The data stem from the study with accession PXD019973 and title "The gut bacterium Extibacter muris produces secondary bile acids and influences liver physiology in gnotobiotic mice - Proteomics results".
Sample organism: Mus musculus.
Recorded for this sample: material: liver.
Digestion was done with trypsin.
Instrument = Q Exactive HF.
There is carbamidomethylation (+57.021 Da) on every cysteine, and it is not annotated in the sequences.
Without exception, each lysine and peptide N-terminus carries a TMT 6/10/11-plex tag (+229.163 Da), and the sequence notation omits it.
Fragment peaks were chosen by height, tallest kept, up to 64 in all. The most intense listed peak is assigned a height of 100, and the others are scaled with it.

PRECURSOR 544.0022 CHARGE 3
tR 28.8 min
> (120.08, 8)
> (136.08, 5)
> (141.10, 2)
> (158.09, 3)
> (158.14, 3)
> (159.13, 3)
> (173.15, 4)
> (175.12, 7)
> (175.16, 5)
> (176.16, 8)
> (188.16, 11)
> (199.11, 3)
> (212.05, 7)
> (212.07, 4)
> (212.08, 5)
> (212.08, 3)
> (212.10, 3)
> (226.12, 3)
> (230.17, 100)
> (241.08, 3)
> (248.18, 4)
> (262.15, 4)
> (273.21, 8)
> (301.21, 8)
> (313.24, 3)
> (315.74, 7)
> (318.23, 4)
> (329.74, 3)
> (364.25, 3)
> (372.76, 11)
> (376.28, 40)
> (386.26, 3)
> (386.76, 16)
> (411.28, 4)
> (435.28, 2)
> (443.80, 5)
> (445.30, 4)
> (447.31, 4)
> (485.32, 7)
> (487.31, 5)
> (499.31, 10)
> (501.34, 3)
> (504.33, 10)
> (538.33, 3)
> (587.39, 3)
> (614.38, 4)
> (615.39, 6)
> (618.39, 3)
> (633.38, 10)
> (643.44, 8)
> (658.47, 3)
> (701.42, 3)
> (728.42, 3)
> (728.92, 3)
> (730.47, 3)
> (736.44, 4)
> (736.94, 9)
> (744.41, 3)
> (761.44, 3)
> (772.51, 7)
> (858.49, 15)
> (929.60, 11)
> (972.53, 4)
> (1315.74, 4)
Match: AKNPQEQK, probability 99%
Precursor mass error: +1.8 ppm | Intensity explained: 53% | Bond coverage: 7 of 7 | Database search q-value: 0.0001 | Precursor neutral mass: 1628.985 Da | Residues the ladder does not order: none
Assigned peaks: 230.17 is cleaved tag, 273.21 is a(1), 301.21 is b(1), 329.74 is b(2)²⁺, 376.28 is y(1), 386.76 is b(3)²⁺, 435.28 is b(4)²⁺, 487.31 is y(2)-NH3, 499.31 is b(5)²⁺, 504.33 is y(2), 538.33 is parent-NH3³⁺, 633.38 is y(3), 658.47 is b(2), 744.41 is y(4)-NH3, 761.44 is y(4), 772.51 is b(3), 858.49 is y(5), 972.53 is y(6)